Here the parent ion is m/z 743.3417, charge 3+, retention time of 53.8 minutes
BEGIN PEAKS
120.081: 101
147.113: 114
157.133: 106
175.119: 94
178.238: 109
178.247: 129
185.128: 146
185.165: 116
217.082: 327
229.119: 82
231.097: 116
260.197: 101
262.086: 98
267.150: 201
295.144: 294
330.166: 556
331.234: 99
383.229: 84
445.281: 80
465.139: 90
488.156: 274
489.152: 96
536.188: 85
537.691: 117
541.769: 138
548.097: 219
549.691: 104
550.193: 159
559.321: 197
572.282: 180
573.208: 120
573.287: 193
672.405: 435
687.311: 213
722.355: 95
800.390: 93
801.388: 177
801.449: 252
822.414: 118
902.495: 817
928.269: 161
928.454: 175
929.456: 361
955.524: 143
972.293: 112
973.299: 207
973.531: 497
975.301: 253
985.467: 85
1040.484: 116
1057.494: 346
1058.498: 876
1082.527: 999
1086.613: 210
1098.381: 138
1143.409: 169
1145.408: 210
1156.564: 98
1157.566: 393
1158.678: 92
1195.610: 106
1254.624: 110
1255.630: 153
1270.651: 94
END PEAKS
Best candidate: M(+15.99)NETLQEGVALATEINNALK with an iron(III) ion in place of three protons (+52.911 Da) (unlocalised) (strong, 90%)
Protein's organism: Prevotella intermedia; Observed mass: 2227.003 Da
Fragment ions: {"902.495": "y8", "973.531": "y9", "672.405": "y6", "801.449": "y7", "1086.613": "y10", "559.321": "y5", "955.524": "y9-18", "147.113": "y1", "972.293": "b8", "260.197": "y2", "331.234": "y3", "262.086": "b2", "445.281": "y4"}

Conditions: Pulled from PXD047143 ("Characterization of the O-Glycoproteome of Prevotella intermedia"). The sample was taken from Prevotella intermedia ATCC 25611 = DSM 20706. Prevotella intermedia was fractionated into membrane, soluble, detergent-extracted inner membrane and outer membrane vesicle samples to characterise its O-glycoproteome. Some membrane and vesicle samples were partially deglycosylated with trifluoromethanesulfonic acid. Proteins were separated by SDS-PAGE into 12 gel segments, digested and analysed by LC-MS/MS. Sample details: strain: ATCC 25611. The sample was digested using trypsin. The spectra come from Orbitrap Fusion Lumos, and fragmentation was by HCD.